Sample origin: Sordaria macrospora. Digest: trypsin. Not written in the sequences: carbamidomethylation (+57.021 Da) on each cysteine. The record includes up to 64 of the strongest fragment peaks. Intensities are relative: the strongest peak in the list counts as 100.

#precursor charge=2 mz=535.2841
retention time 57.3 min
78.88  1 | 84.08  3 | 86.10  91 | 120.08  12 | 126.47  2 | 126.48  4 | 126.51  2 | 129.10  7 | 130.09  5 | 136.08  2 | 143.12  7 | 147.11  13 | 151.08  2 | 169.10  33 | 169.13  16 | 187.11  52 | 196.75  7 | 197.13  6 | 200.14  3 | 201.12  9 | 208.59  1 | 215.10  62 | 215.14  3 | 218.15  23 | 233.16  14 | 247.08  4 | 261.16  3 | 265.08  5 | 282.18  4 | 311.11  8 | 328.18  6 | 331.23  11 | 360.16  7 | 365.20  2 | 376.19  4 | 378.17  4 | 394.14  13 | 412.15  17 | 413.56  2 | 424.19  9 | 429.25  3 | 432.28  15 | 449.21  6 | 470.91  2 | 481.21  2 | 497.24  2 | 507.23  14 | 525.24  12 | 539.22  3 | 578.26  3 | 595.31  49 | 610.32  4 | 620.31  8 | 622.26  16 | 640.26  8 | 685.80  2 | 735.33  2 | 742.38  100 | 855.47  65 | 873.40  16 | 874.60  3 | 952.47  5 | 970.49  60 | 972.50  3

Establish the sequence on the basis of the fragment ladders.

The precursor ion at m/z 535.2841 carries charge 2+, so its neutral mass is 1068.554 Da.

y series, reading in from the C-terminus, initial value water plus a proton (19.018):
y1 147.11: +128.09 = K
y2 218.15: +71.04 = A
y3 331.23: +113.08 = L/I
y4 432.28: +101.05 = T
y5 595.31: +163.03 = M(+31.99)
y6 742.38: +147.07 = F
y7 855.47: +113.09 = L/I
y8 970.49: +115.02 = D
MH+ minus the last y ion: 99.07 = V

The b-ion series, read from the N-terminus, with a start of 1.007 (one proton):
b2 215.10: +214.09 = maybe D + V; order not shown
b3 328.18: +113.08 = L/I

The spectrum is assigned to VDLFM[Dioxidation]TIAK, calculated mass 1068.553 Da. Note that the steps do not separate L from I.

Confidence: 90%
Peak labels:
147.11,y1
218.15,y2
331.23,y3
432.28,y4
595.31,y5
742.38,y6
855.47,y7
970.49,y8
215.10,b2
328.18,b3
129.10,y1-H2O
130.09,y1-NH3
200.14,y2-H2O
201.12,y2-NH3
187.11,a2
197.13,TI-H2O internal
215.14,TI internal
233.16,LF-CO internal
247.08,M[Dioxidation]T-H2O internal
261.16,LF internal
265.08,M[Dioxidation]T internal
311.11,FM[Dioxidation] internal
360.16,M[Dioxidation]TI-H2O internal
376.19,DLF internal
378.17,M[Dioxidation]TI internal
394.14,FM[Dioxidation]T-H2O internal
412.15,FM[Dioxidation]T internal
424.19,LFM[Dioxidation] internal
449.21,M[Dioxidation]TIA internal
525.24,LFM[Dioxidation]T internal
539.22,DLFM[Dioxidation] internal
84.08,immonium K-NH3
86.10,immonium L/I
120.08,immonium F